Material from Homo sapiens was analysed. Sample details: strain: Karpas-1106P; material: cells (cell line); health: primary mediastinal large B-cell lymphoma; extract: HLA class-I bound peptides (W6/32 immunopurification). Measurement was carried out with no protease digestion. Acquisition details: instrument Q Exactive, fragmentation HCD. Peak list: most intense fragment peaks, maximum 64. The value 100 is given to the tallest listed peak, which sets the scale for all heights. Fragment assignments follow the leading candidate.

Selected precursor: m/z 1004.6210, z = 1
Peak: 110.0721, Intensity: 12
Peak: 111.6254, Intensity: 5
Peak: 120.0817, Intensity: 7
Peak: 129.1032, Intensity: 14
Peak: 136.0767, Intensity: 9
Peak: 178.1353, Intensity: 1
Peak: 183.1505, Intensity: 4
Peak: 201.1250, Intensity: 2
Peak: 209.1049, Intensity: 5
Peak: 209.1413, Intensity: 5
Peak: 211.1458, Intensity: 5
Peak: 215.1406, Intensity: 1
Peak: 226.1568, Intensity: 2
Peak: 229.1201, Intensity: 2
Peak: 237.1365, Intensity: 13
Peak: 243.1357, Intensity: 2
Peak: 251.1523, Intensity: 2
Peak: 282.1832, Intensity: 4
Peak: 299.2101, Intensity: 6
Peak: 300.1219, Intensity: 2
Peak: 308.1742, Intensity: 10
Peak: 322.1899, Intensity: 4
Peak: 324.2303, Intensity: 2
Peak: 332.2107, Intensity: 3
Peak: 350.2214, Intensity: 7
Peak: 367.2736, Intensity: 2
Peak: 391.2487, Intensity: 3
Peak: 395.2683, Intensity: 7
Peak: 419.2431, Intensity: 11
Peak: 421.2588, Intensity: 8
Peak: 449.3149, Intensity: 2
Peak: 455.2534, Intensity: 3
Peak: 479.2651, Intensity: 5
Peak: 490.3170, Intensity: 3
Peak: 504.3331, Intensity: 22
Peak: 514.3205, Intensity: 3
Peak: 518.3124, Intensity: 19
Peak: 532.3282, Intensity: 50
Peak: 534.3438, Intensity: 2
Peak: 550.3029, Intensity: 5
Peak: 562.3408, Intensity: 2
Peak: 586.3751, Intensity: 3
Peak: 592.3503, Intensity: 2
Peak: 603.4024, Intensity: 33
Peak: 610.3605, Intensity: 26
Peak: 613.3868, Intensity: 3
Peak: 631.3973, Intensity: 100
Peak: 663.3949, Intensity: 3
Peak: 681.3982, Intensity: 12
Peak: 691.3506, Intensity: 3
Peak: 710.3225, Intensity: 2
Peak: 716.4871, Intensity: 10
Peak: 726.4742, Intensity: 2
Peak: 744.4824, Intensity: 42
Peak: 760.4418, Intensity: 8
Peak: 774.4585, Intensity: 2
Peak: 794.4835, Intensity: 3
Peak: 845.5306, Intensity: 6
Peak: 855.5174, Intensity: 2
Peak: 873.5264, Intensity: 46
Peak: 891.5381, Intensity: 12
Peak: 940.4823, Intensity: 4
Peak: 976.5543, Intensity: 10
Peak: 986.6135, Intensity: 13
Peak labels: 110.0721 imm(H); 183.1505 a2; 209.1049 int(AH); 209.1413 int(HV-CO); 211.1458 b2; 237.1365 int(HV); 243.1357 y2-H2O; 282.1832 int(PLA); 308.1742 int(AHV); 322.1899 int(LAH); 324.2303 b3; 350.2214 int(HVL); 367.2736 a4; 395.2683 b4; 419.2431 int(PLAH); 421.2588 int(LAHV); 479.2651 int(HVLE); 504.3331 a5; 514.3205 b5-H2O; 518.3124 int(PLAHV); 532.3282 b5; 592.3503 y5-H2O; 603.4024 a6; 610.3605 y5; 613.3868 b6-H2O; 631.3973 b6; 681.3982 y6; 716.4871 a7; 726.4742 b7-H2O; 744.4824 b7; 794.4835 y7; 845.5306 a8; 855.5174 b8-H2O; 873.5264 b8; 891.5381 y8; 986.6135 parent-H2O
ID: LPLAHVLEL
Probability correct: 99%
Competing matches: none close
Modifications: none
Chemical formula: C48H81N11O12
Cleavages seen: 8 of 8
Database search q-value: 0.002
Observed mass: 1003.614 Da
Residues whose order the peaks leave open: none